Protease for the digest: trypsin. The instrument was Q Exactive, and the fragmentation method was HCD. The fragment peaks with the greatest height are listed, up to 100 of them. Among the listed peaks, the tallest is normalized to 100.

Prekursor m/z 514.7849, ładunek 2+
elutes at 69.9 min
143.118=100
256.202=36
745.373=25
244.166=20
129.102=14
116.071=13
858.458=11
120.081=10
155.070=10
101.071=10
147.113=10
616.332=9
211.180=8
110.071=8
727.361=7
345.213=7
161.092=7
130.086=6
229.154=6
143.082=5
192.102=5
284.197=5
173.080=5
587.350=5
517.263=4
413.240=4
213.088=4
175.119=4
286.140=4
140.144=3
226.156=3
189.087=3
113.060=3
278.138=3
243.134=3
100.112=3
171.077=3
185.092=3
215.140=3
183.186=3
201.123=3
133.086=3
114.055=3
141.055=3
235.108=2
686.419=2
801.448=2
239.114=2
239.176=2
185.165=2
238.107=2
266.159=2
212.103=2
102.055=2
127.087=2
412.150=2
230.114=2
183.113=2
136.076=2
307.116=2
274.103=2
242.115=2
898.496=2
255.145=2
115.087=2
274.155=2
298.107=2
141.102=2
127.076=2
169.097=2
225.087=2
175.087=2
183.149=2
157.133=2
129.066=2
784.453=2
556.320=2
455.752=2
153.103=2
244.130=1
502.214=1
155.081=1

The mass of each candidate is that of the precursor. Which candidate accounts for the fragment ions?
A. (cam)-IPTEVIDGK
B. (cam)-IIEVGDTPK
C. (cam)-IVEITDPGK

B
For the b and y ions, the match counts are 3 for A, 9 for B and 3 for C.

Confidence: fairly high
Labelled peaks: 102.06 imm E, 129.10 y1-H2O, 130.09 y1-NH3, 143.12 a1, 147.11 y1, 215.14 internal-IE-CO, 226.16 y2-H2O, 243.13 internal-IE, 244.17 y2, 256.20 a2, 274.10 internal-GDT, 284.20 b2, 286.14 internal-EVG, 345.21 y3, 413.24 b3, 517.26 y5, 616.33 y6, 727.36 y7-H2O, 745.37 y7, 858.46 y8